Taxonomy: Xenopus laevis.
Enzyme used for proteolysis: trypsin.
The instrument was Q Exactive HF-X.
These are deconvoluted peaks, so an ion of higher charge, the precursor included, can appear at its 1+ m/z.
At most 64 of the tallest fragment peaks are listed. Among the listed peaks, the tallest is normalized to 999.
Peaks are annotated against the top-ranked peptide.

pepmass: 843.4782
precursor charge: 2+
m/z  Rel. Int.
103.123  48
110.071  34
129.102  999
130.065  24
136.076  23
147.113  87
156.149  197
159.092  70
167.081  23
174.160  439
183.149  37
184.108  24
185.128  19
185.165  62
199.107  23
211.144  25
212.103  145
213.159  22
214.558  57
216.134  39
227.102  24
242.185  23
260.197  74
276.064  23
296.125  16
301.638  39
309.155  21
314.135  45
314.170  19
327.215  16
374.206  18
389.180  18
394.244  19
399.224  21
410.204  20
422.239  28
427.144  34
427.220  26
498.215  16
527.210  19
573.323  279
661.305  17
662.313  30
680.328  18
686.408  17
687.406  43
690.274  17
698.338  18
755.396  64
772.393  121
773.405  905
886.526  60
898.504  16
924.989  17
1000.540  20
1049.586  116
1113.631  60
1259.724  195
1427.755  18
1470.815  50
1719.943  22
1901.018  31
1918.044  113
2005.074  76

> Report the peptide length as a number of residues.
15 residues.

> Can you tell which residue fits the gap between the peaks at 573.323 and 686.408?
Between the peaks lies a gap of 113.085, matching leucine or isoleucine (L/I), for which the residue mass is 113.084.

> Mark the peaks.
y1-H2O at 129.10 | imm. Y at 136.08 | y1 at 147.11 | b2-NH3 at 199.11 | b2 at 216.13 | y2-H2O at 242.19 | y2 at 260.20 | int. PTD-H2O at 296.13 | int. PNP at 309.16 | int. PTD at 314.14 | int. PIY at 374.21 | b4-NH3 at 410.20 | int. PNPI at 422.24 | int. IPTD at 427.22 | y5 at 573.32 | y6 at 686.41 | int. PIYSLI at 687.41 | y8 at 886.53 | b9 at 1000.54 | y9 at 1049.59 | b10 at 1113.63 | y11 at 1259.72 | y13 at 1470.82

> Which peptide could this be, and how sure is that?
1. SKPNPIYSLIPTDIK 99%

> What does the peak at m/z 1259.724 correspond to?
At m/z 1259.724 the ion is y11, which denotes the last 11 residues (PIYSLIPTDIK), charge 1+.